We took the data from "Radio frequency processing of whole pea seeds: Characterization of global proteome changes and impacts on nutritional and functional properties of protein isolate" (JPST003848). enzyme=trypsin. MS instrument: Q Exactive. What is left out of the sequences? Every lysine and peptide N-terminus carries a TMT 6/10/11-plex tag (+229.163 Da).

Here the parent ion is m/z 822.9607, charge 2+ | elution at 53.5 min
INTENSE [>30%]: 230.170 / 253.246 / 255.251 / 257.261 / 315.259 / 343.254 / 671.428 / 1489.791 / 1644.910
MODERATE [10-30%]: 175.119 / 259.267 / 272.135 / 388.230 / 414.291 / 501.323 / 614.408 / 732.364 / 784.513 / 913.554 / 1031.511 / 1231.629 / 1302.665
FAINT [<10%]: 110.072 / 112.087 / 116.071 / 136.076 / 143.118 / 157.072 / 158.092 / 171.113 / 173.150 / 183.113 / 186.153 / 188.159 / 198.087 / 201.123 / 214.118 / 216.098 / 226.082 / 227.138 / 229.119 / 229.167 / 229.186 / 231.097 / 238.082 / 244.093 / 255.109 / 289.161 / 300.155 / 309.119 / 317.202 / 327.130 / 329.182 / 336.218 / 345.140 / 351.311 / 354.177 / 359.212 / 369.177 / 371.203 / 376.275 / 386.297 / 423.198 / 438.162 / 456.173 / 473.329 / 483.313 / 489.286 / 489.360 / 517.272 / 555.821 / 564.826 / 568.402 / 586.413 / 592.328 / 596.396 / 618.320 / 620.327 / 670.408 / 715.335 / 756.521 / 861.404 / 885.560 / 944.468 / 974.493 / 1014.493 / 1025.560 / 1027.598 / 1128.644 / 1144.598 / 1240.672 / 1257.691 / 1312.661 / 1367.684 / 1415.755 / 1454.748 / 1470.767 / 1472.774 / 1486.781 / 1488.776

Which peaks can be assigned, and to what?
* 175.119 = y1
* 289.161 = y2
* 388.230 = y3
* 517.272 = y4
* 618.320 = y5
* 732.364 = y6
* 861.404 = y7
* 974.493 = y8
* 1031.511 = y9
* 1144.598 = y10
* 1231.629 = y11
* 1302.665 = y12
* 343.254 = b1
* 414.291 = b2
* 501.323 = b3
* 614.408 = b4
* 671.428 = b5
* 784.513 = b6
* 913.554 = b7
* 1027.598 = b8
* 1128.644 = b9
* 1257.691 = b10
* 158.092 = y1-NH3
* 272.135 = y2-NH3
* 371.203 = y3-NH3
* 715.335 = y6-NH3
* 1014.493 = y9-NH3
* 483.313 = b3-H2O
* 596.396 = b4-H2O
* 1240.672 = b10-NH3
* 315.259 = a1
* 386.297 = a2
* 473.329 = a3
* 586.413 = a4
* 756.521 = a6
* 885.560 = a7
* 1644.910 = precursor
* 300.155 = internal GLE
* 327.130 = internal ENT-H2O
* 329.182 = internal ASIG
* 345.140 = internal ENT
* 112.087 = immonium R-NH3
* 230.170 = whole tag

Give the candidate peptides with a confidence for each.
LASIGLENTEVNR
Estimated probability: 99%

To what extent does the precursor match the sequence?
Taking 822.9595 as the calculated m/z, the error equals +1.4 ppm.